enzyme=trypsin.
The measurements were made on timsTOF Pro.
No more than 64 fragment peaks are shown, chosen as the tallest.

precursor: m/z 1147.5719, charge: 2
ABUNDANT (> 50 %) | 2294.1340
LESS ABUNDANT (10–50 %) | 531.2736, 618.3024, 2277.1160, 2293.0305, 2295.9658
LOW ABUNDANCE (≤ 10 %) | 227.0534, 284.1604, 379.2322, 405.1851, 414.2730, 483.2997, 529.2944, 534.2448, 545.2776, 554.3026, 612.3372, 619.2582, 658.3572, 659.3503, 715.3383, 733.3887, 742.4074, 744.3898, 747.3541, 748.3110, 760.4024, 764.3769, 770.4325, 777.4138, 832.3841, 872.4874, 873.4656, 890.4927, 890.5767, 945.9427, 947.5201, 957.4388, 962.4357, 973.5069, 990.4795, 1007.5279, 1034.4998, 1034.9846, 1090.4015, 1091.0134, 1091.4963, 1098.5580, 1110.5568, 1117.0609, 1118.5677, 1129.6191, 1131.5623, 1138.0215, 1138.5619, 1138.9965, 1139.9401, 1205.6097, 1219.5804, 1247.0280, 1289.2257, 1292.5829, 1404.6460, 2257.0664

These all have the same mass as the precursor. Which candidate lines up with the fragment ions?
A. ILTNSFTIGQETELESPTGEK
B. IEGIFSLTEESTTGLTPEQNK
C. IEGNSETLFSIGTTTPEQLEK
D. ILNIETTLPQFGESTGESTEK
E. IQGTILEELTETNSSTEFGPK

Candidate A: ILTNSFTIGQETELESPTGEK.

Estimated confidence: 99%
Annotation: 529.2944 = b5+; 531.2736 = y5+; 618.3024 = y6+; 658.3572 = b6-H2O+; 659.3503 = b6-NH3+; 747.3541 = y7+; 760.4024 = b7-NH3+; 777.4138 = b7+; 872.4874 = b8-H2O+; 873.4656 = b8-NH3+; 890.4927 = b8+; 947.5201 = b9+; 1034.4998 = y19++; 1091.0134 = y20++; 1138.5619 = precursor-H2O++; 1219.5804 = y11+; 1404.6460 = y13+; 2294.1340 = precursor+